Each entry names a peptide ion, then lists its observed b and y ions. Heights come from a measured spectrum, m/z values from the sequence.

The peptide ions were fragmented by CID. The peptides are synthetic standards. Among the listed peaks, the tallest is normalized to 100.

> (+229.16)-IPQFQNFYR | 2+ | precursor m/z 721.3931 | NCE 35
343.254	34	b1
485.251	2	y3
501.743	2	y7++
550.270	8	y8++
568.366	3	b3
599.294	3	y4
727.352	2	y5
843.493	3	b5
874.421	4	y6
957.536	3	b6
1002.479	1	y7
1099.532	100	y8
1104.604	3	b7
1267.667	4	b8

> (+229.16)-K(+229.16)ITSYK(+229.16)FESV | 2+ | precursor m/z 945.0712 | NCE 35
587.428	21	b1
700.512	9	b2
704.960	33	b6++
778.494	26	b7++
801.560	6	b3
838.487	7	y5
843.016	100	b8++
886.532	23	b9++
888.592	6	b4
1001.551	5	y6
1051.655	4	b5
1088.583	7	y7
1189.630	14	y8
1302.714	18	y9

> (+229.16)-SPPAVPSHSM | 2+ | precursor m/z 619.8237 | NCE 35
237.090	1	y2
317.202	8	b1
374.149	8	y3
414.255	1	b2
461.181	2	y4
461.726	1	y9++
501.782	22	b8++
545.298	56	b9++
558.234	67	y5
582.345	9	b4
657.302	4	y6
681.413	100	b5
778.466	1	b6
825.392	1	y8
865.498	12	b7
922.445	7	y9
1002.557	2	b8

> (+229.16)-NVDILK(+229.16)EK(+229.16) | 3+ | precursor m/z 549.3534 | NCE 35
188.642	3	y1++
344.213	24	b1
376.276	36	y1
431.792	21	y3++
443.282	17	b2
488.334	29	y4++
505.318	28	y2
544.876	15	y5++
558.308	100	b3
571.371	24	b6++
602.389	35	y6++
635.892	37	b7++
651.924	34	y7++
671.393	14	b4
784.477	9	b5
862.576	7	y3
975.660	4	y4
1203.771	1	y6

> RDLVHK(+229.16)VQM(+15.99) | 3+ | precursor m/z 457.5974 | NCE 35
166.053	21	y1
272.135	5	b2
294.112	18	y2
311.177	23	b5++
375.723	5	y4++
385.219	8	b3
393.180	72	y3
444.252	33	y5++
484.288	26	b4
489.806	59	b6++
493.786	3	y6++
539.340	100	b7++
550.328	8	y7++
603.369	54	b8++
607.842	5	y8++
621.347	5	b5
750.438	10	y4

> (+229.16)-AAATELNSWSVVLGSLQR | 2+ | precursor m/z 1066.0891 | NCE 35
301.207	6	b1
372.244	20	b2
416.262	4	y3
443.282	31	b3
503.294	3	y4
544.329	15	b4
560.315	29	y5
673.399	100	y6
772.468	39	y7
786.456	35	b6
871.536	17	y8
900.499	40	b7
958.568	44	y9
987.531	25	b8
1144.647	28	y10
1173.610	13	b9
1231.679	33	y11
1260.642	15	b10
1345.722	54	y12
1359.711	9	b11
1458.806	75	y13
1571.863	17	b13
1587.849	22	y14
1628.885	5	b14
1688.897	29	y15
1715.917	4	b15
1759.934	17	y16
1830.971	20	y17
1957.059	4	b17

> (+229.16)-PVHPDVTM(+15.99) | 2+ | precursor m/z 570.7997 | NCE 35
166.053	5	y1
267.101	32	y2
366.169	7	y3
388.219	35	b5++
426.291	16	b2
437.753	76	b6++
481.196	2	y4
488.277	49	b7++
563.350	100	b3
578.249	30	y5
660.403	2	b4
715.308	7	y6
775.430	23	b5
874.498	41	b6
975.546	12	b7

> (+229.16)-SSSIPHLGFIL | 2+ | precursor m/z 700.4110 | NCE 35
245.186	1	y2
404.234	1	b2
419.735	27	b6++
476.277	18	b7++
491.266	5	b3
504.787	34	b8++
562.360	4	y5
578.322	100	b9++
604.350	35	b4
634.864	73	b10++
796.472	15	y7
838.462	16	b6
951.546	3	b7

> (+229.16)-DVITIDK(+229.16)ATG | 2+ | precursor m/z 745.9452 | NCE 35
248.124	2	y3
345.197	36	b1
417.250	2	y6++
444.266	35	b2
557.350	36	b3
573.850	1	y9++
605.382	100	y4
622.387	43	b7++
658.397	77	b4
708.429	37	b9++
720.409	24	y5
771.481	11	b5
833.493	15	y6
886.508	84	b6
934.541	43	y7
1047.625	29	y8
1146.693	19	y9
1243.766	3	b7

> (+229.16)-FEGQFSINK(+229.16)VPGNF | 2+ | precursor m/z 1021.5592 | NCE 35
377.239	2	b1
434.203	5	y4
506.281	5	b2
533.272	1	y5
563.303	2	b3
691.361	6	b4
755.427	55	b9++
768.922	1	y12++
804.961	100	b10++
833.444	4	y13++
838.430	6	b5
853.488	2	b11++
881.998	2	b12++
890.530	5	y6
925.462	6	b6
939.020	20	b13++
1004.573	9	y7
1038.546	3	b7
1117.657	2	y8
1152.589	3	b8
1204.689	4	y9
1351.757	2	y10
1509.847	4	b9
1536.837	3	y12
1608.915	11	b10